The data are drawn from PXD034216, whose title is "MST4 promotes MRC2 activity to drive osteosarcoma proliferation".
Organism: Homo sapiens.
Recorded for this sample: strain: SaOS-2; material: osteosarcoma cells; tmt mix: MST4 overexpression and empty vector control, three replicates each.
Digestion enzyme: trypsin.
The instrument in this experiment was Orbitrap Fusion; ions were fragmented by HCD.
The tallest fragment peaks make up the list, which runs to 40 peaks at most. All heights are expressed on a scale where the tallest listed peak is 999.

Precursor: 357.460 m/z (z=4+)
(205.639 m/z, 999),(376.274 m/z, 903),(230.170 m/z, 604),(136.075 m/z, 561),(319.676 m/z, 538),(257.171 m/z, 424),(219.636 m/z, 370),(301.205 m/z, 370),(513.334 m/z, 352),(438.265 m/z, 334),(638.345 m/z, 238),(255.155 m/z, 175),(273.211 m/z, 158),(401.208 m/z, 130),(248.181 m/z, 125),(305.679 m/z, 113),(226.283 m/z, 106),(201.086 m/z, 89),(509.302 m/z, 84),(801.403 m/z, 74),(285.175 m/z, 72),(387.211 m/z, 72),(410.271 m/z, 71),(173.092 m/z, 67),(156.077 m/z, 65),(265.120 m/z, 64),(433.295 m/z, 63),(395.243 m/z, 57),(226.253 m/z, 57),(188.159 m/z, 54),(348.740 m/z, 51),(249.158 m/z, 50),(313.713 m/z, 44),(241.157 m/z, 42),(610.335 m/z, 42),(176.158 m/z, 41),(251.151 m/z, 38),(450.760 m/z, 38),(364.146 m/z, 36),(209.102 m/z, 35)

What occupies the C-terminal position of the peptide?
Residue: lysine (K).

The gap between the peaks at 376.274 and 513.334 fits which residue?
A difference of 137.060 is observed; it matches histidine (H), residue mass 137.059.

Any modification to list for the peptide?
Yep: a TMT 6/10/11-plex tag on the N-terminus and a TMT 6/10/11-plex tag on K8.

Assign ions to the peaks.
* 376.274 = y1
* 513.334 = y2
* 257.171 = y2++
* 313.713 = y3++
* 395.243 = y4++
* 301.205 = b1
* 438.265 = b2
* 219.636 = b2++
* 509.302 = b3
* 255.155 = b3++
* 638.345 = b4
* 319.676 = b4++
* 801.403 = b5
* 401.208 = b5++
* 450.760 = y5-H2O++
* 273.211 = a1
* 410.271 = a2
* 173.092 = int(AE-CO)
* 201.086 = int(AE)
* 209.102 = int(HA)
* 251.151 = int(LH)
* 364.146 = int(AEY)
* 136.075 = Imm-Y
* 230.170 = intact tag

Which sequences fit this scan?
1. (tmt)-AHAEYLHK(tmt), probability 99%

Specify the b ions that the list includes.
b1, b2, b3, b4 and b5.

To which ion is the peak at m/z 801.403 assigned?
The signal at m/z 801.403 is annotated b5: the first 5 residues (AHAEY), charge 1+.